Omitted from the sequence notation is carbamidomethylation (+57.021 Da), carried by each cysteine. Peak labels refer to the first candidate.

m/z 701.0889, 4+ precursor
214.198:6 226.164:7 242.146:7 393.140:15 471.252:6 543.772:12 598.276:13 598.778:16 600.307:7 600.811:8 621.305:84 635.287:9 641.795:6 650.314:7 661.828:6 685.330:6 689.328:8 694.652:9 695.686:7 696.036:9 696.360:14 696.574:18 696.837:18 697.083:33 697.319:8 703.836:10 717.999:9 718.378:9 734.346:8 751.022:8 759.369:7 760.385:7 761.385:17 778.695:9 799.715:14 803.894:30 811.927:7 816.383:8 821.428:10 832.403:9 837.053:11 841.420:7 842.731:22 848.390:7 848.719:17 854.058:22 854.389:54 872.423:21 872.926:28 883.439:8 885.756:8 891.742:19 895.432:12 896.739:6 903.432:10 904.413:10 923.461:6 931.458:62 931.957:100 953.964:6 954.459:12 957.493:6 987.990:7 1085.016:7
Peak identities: y11++ 703.836, y12++ +I 760.385, y13++ +S 803.894, y14++ +H 872.423, y15++ +Y 953.964, y16+++ +F 685.330, y20+++ 854.058, y21+++ +I 891.742, b4 471.252, b7 +YNF 895.432, b9++ +YH 598.276, b10++ +S 641.795, b19+++ 799.715, b20+++ +E 842.731, b21+++ +E 885.756, b11-H2O++ 689.328, p-H2O++++ 696.574, p-NH3++++ 696.837, int(NDY) 393.140, b9++ isotope 598.778, p-NH3++++ isotope 697.083, y20+++ isotope 854.389, y14++ isotope 872.926, y15++ isotope 954.459
Top candidate: KINDYNFYHSIQNRPEMVFEEK
Confidence in the match: 99%
Modified residues: none; Precursor error: -0.5 ppm; Intensity explained: 42%; Bond coverage: 12 of 21; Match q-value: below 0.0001; Order taken from the database: N3-D4, Y5-N6, Q12-F19

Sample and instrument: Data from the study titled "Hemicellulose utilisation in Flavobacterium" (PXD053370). Species of origin: Flavobacterium sp. F52. Digestion enzyme: trypsin. The spectra were recorded on Orbitrap Fusion.